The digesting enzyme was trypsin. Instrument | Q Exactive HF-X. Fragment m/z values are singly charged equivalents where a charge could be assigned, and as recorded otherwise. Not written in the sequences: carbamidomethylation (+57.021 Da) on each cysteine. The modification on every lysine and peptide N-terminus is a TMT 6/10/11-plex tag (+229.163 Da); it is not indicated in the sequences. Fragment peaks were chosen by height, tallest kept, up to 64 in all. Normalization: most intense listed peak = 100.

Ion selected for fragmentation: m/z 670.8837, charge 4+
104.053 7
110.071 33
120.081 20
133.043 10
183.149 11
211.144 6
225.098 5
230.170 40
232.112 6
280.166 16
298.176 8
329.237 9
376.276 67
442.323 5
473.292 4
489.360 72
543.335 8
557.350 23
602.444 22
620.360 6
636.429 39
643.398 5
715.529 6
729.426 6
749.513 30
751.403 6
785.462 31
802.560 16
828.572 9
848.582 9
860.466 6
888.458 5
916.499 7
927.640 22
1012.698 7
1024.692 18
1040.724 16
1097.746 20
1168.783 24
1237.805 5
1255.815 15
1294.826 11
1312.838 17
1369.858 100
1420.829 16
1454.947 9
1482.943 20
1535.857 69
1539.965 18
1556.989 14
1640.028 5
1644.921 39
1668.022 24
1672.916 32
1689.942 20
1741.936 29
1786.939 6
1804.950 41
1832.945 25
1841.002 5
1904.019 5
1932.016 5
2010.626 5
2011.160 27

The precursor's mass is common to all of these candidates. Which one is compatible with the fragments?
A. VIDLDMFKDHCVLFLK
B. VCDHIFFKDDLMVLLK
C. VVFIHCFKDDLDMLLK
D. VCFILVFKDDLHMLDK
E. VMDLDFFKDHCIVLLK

VIDLDMFKDHCVLFLK, listed as A.

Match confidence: 0.99
Assignments: y2 (489.360) | b9 (1535.857) | y1 (376.276) | a11 (1804.950) | cleaved tag (230.170) | a10 (1644.921) | y3 (636.429) | Imm-H (110.071) | b10 (1672.916) | b5 (785.462) | y4 (749.513) | b11 (1832.945) | b3 (557.350) | Imm-F (120.081) | b8 (1420.829) | Imm-C(cam) (133.043) | y5 (848.582) | b1 (329.237) | b6 (916.499) | Imm-M (104.053) | internal DMFK (751.403) | internal FKD (620.360) | b12 (1932.016) | a12 (1904.019) | b2 (442.323) | internal KD (473.292)